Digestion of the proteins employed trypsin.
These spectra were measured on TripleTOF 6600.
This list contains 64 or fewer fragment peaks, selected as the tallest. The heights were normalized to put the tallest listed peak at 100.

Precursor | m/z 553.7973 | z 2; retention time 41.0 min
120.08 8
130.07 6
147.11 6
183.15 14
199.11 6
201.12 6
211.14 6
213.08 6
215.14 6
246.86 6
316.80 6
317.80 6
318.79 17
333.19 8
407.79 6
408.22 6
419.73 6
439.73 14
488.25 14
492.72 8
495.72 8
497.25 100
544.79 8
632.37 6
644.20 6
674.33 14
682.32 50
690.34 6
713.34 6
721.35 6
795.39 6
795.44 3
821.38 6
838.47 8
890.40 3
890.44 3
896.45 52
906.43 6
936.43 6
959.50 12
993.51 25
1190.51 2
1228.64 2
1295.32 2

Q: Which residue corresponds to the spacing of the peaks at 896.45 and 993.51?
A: Here the gap is 97.06, a match for proline (P) with its residue mass of 97.05.

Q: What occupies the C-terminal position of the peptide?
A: Lysine (K).

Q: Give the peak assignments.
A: 147.11 (y(1)) | 333.19 (y(2)) | 682.32 (y(5)) | 795.39 (y(6)) | 896.45 (y(7)) | 993.51 (y(8)) | 497.25 (y(8) 2+) | 211.14 (b(2)) | 439.73 (y(7)-H2O 2+) | 488.25 (y(8)-H2O 2+) | 183.15 (a(2)) | 544.79 (precursor-H2O 2+) | 201.12 (int LS) | 120.08 (imm(F))

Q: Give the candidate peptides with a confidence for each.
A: LPTLSDFWK
ID confidence: secure
Alternatives: -

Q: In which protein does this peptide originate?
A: Desiccation protectant protein like (CEY00_Acc19830, A0A2R6Q7V9), residues 144 to 152.

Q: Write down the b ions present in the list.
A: b2.